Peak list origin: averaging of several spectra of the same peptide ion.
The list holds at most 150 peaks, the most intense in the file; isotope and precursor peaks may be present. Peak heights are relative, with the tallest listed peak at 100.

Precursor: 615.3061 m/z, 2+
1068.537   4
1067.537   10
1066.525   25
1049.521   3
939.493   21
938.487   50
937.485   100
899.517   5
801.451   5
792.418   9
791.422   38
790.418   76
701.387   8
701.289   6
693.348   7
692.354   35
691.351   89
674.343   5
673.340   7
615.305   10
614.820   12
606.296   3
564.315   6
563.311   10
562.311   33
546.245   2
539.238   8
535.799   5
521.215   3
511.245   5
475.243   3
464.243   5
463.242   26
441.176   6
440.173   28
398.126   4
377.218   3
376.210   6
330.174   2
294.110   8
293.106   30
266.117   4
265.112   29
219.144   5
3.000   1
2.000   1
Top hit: YEFVEVSTGAK
How sure: 0.99
PTMs: none | Monoisotopic mass: 1228.5976 Da | Explained intensity: 90%
Interpreted peaks: 265.11 a2, 266.12 a2+i, 293.11 b2, 294.11 b2+i, 376.21 y4, 440.17 b3, 441.18 b3+i, 463.24 y5, 464.24 y5+i, 475.24 int FVEV, 511.25 a4, 539.24 b4, 562.31 y6, 563.31 y6+i, 564.32 y6+2i, 606.30 parent-18^2, 673.34 y7-18, 674.34 y7-18+i, 691.35 y7, 692.35 y7+i, 693.35 y7+2i, 790.42 y8, 791.42 y8+i, 792.42 y8+2i, 937.49 y9, 938.49 y9+i, 939.49 y9+2i, 1066.53 y10, 1067.54 y10+i, 1068.54 y10+2i

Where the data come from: This one is from Zea mays. The peptide ions were fragmented by CID.